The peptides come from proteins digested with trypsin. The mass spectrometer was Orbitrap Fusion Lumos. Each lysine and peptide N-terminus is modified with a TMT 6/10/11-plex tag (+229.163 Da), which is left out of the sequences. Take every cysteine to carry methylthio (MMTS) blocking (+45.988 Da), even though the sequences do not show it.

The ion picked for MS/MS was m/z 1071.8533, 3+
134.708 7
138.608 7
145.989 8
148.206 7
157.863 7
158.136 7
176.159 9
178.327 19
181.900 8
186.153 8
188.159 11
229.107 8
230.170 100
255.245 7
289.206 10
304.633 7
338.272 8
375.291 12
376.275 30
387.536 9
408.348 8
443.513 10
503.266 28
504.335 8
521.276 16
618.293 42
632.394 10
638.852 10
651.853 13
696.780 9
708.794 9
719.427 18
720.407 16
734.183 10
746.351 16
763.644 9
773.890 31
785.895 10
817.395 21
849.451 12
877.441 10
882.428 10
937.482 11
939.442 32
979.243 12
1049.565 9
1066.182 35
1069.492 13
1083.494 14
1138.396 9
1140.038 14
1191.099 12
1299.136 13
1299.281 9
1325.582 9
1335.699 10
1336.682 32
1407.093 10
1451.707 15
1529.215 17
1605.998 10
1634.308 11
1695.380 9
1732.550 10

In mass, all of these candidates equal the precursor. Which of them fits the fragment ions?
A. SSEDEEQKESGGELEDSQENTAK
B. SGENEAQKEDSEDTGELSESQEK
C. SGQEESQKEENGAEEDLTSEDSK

SGENEAQKEDSEDTGELSESQEK, choice B.

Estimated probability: 98%
Identified fragments: 230.170 is cleaved tag; 1066.182 is parent-NH3+++; 1336.682 is y10; 939.442 is b13++; 773.890 is b10++; 376.275 is y1; 503.266 is b3; 817.395 is b6; 720.407 is y4; 746.351 is b5; 1451.707 is y11; 651.853 is b8++; 1299.136 is y19++; 849.451 is y5; 289.206 is a1; 1049.565 is y7